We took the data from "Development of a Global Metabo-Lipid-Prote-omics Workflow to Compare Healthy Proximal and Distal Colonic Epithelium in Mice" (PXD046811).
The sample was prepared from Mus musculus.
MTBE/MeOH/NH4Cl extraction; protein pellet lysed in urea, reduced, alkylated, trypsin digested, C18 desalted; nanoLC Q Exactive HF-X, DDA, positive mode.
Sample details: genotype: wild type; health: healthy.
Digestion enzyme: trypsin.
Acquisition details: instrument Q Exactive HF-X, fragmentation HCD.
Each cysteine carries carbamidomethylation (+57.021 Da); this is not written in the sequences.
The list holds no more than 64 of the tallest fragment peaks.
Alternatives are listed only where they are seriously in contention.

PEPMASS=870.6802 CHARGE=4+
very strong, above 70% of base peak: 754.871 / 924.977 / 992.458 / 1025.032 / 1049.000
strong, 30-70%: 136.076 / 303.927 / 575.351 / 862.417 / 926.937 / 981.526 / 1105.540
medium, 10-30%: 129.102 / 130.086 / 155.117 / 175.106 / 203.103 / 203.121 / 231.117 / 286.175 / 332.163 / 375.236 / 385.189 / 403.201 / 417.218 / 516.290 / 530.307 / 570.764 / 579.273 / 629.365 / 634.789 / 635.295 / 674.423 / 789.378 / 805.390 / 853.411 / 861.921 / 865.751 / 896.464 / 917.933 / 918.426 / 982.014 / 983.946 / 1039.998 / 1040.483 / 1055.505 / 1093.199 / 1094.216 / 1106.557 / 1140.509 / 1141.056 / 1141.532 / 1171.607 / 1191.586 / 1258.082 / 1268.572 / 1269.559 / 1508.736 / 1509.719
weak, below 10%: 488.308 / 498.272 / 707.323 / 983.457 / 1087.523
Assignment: TTIDLTHEDNQYSIGNLRPDTEYEVSLISR
P(correct): 0.90
PTMs: none
Explained intensity: 33%
Backbone bonds with an ion: 11 of 29
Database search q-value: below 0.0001
Protein: Tenascin (Tnc, Q80YX1)
Residues: 847-876
Species: Mus musculus
Measured neutral mass: 3478.692 Da
Order taken from the database: D4-N10, N16-E24, S26-L27, I28-R30
Fragment matches: 1025.032 is y18^2, 924.977 is y16^2, 136.076 is immonium Y, 981.526 is y17^2, 575.351 is y5, 1106.557 is y19^2, 203.103 is b2, 674.423 is y6, 1268.572 is b11, 175.106 is a2, 1093.199 is y28^3, 635.295 is b11^2 isotope, 634.789 is b11^2, 1055.505 is y27^3, 896.464 is y15^2, 1140.509 is b10, 375.236 is y3, 570.764 is b10^2, 707.323 is b12-H2O^2
Another precursor seems to contribute: VMTAILMENTPGSENHEDIELLR (3+, m/z 871.43): 231.117 is b2, 332.163 is b3, 403.201 is b4, 629.365 is b6, 1508.736 is y13